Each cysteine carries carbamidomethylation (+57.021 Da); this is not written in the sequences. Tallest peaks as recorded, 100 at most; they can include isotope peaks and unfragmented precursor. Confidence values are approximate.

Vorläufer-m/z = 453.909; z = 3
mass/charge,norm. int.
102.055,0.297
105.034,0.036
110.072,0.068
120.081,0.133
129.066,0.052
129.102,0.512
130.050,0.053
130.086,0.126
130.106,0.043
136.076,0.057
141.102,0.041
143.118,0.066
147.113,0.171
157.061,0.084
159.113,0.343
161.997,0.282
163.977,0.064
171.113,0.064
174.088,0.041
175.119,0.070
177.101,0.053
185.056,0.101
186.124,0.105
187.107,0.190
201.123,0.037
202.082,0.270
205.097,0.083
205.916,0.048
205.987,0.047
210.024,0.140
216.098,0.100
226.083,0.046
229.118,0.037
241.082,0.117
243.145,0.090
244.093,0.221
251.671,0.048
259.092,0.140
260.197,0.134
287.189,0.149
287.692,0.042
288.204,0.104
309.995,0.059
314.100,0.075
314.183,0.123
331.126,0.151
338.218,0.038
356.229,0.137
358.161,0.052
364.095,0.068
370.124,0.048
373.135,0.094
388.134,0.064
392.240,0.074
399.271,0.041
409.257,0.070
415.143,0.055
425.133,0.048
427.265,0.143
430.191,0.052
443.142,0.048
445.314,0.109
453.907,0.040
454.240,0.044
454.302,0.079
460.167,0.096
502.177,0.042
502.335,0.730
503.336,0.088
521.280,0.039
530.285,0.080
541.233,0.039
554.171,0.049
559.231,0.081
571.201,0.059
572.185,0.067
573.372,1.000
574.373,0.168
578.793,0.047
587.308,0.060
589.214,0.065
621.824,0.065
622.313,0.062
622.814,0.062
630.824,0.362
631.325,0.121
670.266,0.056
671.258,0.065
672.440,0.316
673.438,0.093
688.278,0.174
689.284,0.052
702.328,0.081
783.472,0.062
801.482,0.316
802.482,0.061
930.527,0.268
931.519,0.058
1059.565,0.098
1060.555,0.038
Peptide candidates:
1. VSNEEEVAGGKLK (almost certain, 99%)
Modified residues: none | Molecular formula: C57H98N16O22 | Monoisotopic mass: 1358.7042 Da | Intensity explained: 77% | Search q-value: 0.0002 | Source protein: Probable methyltransferase PMT14 (At4g18030, Q94EJ6) | Position in protein: 396-408 | Protein's organism: Arabidopsis thaliana | Measured neutral mass: 1358.705 Da | Stretches of unproven order: G10-K11
Fragment annotation:
imm. E 102.055
int. AG 129.066
y1-18 129.102
y1-17 130.086
y1-18 M+1 130.106
int. VA-28 143.118
y1 147.113
a2 159.113
int. VA 171.113
int. SN-28 174.088
int. GK 186.124
b2 187.107
int. EV-28 201.123
int. SN 202.082
int. NE-28 216.098
int. NE-18 226.083
int. EV 229.118
int. EE-18 241.082
int. GGK 243.145
int. NE 244.093
y5^2+ 251.671
int. EE 259.092
y2 260.197
y6^2+ 287.189
y6^2+ M+1 287.692
int. AGGK 314.183
int. SNE 331.126
int. GGKL 356.229
int. EEV 358.161
int. EEE-18 370.124
int. NEE 373.135
int. EEE 388.134
y8-18^2+ 392.240
b4 430.191
y4 445.314
precursor^3+ 453.907
precursor^3+ M+1 454.240
int. SNEE 460.167
int. NEEE 502.177
y5 502.335
y5 M+1 503.336
y10-18^2+ 521.280
y10^2+ 530.285
b5 559.231
y6 573.372
y6 M+1 574.373
y11-17^2+ 578.793
y11^2+ 587.308
y12-18^2+ 621.824
y12-17^2+ 622.313
y12-17^2+ M+1 622.814
y12^2+ 630.824
y12^2+ M+1 631.325
b6-18 670.266
b6-17 671.258
y7 672.440
y7 M+1 673.438
b6 688.278
b6 M+1 689.284
y8-18 783.472
y8 801.482
y8 M+1 802.482
y9 930.527
y10 1059.565

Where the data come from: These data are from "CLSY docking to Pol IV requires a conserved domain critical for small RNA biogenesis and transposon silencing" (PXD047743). The origin of the sample is Arabidopsis thaliana. Sample conditions: material: flowers, immunoprecipitated. Proteins were digested with trypsin. Source instrument: Q Exactive.